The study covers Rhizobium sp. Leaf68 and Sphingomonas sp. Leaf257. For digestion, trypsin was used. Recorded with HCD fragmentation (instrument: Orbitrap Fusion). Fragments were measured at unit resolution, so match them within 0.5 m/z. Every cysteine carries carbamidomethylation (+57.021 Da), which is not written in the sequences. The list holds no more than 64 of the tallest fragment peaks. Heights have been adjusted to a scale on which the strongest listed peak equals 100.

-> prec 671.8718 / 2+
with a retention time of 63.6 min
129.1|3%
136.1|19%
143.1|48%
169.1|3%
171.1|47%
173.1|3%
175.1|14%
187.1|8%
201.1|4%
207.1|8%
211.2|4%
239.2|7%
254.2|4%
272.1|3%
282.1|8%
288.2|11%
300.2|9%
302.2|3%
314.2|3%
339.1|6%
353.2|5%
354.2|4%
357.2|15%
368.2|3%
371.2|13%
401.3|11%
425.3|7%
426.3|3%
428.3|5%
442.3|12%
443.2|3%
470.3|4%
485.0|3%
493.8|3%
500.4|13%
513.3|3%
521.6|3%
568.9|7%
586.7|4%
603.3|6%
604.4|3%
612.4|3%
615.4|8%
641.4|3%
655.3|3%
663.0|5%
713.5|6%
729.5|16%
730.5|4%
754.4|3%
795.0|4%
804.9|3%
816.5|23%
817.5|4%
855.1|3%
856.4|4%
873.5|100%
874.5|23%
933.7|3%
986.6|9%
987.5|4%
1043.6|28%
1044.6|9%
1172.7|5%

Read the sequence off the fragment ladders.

Precursor at m/z 671.8718 and 2+, hence neutral mass 1341.729 Da.

y series | from C-terminus | start H2O + H+ (19.018):
y1 175.1: +156.1 = R
y2 288.2: +113.1 = L/I
y3 401.3: +113.1 = L/I
y4 500.4: +99.1 = V
y5 615.4: +115.0 = D
y6 729.5: +114.1 = N
y7 816.5: +87.0 = S
y8 873.5: +57.0 = G
y9 986.6: +113.1 = L/I
y10 1043.6: +57.0 = G
y11 1172.7: +129.1 = E
Mass difference, last y ion to MH+: 170.0 = maybe A + V, or G + L/I; order not shown

From the N-terminus, the b series, with one proton (1.007) as its origin:
b2 171.1: +170.1 = maybe A + V, or G + L/I; order not shown
b3 300.2: +129.1 = E
b4 357.2: +57.0 = G
b5 470.3: +113.1 = L/I

Reading, N- to C-terminus: <gap 170.1>EGLGSNDVLLR (unresolved stretches are given as masses). L stands for leucine or isoleucine, which have the same mass.

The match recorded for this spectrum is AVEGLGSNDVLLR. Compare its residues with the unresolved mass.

AV accounts for the 170.1 gap (calc. 170.106).
The peptide's calculated mass is 1341.725 Da.

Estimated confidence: 99%
Annotated peaks: 873.5 y8, 143.1 a2, 171.1 b2, 1043.6 y10, 874.5 y8 M+1, 816.5 y7, 729.5 y6, 357.2 b4, 175.1 y1, 500.4 y4, 442.3 a5, 401.3 y3, 288.2 y2, 300.2 b3, 986.6 y9, 1044.6 y10 M+1, 615.4 y5, 282.1 b3-H2O, 663.0 prec-H2O 2+, 1172.7 y11, 817.5 y7 M+1, 470.3 b5, 856.4 y8-NH3, 987.5 y9 M+1, 730.5 y6 M+1, 493.8 y9 2+, 272.1 a3